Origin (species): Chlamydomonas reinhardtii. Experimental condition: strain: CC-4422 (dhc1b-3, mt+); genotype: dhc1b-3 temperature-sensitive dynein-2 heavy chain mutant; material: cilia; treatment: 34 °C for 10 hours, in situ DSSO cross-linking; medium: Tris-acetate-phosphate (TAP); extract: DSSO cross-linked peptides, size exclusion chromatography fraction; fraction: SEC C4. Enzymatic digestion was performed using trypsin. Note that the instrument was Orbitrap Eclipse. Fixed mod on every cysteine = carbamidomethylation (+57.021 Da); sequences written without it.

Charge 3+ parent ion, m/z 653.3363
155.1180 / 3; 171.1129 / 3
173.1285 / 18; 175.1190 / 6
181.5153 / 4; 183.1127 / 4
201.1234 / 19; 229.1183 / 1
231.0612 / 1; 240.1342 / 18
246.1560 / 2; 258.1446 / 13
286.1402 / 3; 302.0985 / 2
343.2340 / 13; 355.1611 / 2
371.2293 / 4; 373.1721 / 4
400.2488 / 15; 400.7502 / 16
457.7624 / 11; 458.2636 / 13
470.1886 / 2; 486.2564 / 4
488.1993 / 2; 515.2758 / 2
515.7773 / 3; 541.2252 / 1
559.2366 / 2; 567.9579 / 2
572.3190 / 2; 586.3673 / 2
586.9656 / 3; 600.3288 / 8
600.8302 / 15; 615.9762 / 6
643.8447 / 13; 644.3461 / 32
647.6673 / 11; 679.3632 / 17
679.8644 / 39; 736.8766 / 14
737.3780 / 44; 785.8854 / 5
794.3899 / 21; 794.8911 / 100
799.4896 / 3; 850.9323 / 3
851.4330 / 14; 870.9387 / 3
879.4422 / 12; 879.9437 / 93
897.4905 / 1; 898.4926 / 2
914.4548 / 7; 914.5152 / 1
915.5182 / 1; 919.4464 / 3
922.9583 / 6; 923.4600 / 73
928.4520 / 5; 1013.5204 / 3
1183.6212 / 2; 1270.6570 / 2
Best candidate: LSGLDDASGLDDGRLQVAR [very high, 99%]
Elemental formula: C80H136N26O31 | Calculated monoisotopic mass: 1956.9865 Da | Mass error: +0.3 ppm | Share of listed intensity explained: 37% | Bonds covered: 14 of 18 | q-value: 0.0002 | Organism: Chlamydomonas reinhardtii | Measured neutral mass: 1956.987 Da | Residues the ladder does not order: G9-L10, G13-R14, L15-V17
Peaks accounted for:
155.1180 / 3 [unknown]; 171.1129 / 3 [unknown]
173.1285 / 18 [a2]; 175.1190 / 6 [y1]
181.5153 / 4 [unknown]; 183.1127 / 4 [b2-H2O]
201.1234 / 19 [b2]; 229.1183 / 1 [unknown]
231.0612 / 1 [unknown]; 240.1342 / 18 [b3-H2O]
246.1560 / 2 [y2]; 258.1446 / 13 [b3]
286.1402 / 3 [internal GLD]; 302.0985 / 2 [internal DDA]
343.2340 / 13 [a4]; 355.1611 / 2 [unknown]
371.2293 / 4 [b4]; 373.1721 / 4 [internal SGLD]
400.2488 / 15 [y7++]; 400.7502 / 16 [y7++ iso1]
457.7624 / 11 [y8++]; 458.2636 / 13 [a5]
470.1886 / 2 [unknown]; 486.2564 / 4 [b5]
488.1993 / 2 [unknown]; 515.2758 / 2 [y9++]
515.7773 / 3 [unknown]; 541.2252 / 1 [unknown]
559.2366 / 2 [unknown]; 567.9579 / 2 [unknown]
572.3190 / 2 [unknown]; 586.3673 / 2 [y5]
586.9656 / 3 [unknown]; 600.3288 / 8 [y11++]
600.8302 / 15 [unknown]; 615.9762 / 6 [unknown]
643.8447 / 13 [y12++]; 644.3461 / 32 [unknown]
647.6673 / 11 [precursor-NH3+++]; 679.3632 / 17 [y13++]
679.8644 / 39 [unknown]; 736.8766 / 14 [y14++]
737.3780 / 44 [unknown]; 785.8854 / 5 [unknown]
794.3899 / 21 [y15++]; 794.8911 / 100 [unknown]
799.4896 / 3 [y7]; 850.9323 / 3 [y16++]
851.4330 / 14 [unknown]; 870.9387 / 3 [unknown]
879.4422 / 12 [y17++]; 879.9437 / 93 [unknown]
897.4905 / 1 [y8-NH3]; 898.4926 / 2 [y8-NH3 iso1]
914.4548 / 7 [unknown]; 914.5152 / 1 [y8]
915.5182 / 1 [y8 iso1]; 919.4464 / 3 [unknown]
922.9583 / 6 [y18++]; 923.4600 / 73 [unknown]
928.4520 / 5 [unknown]; 1013.5204 / 3 [unknown]
1183.6212 / 2 [unknown]; 1270.6570 / 2 [unknown]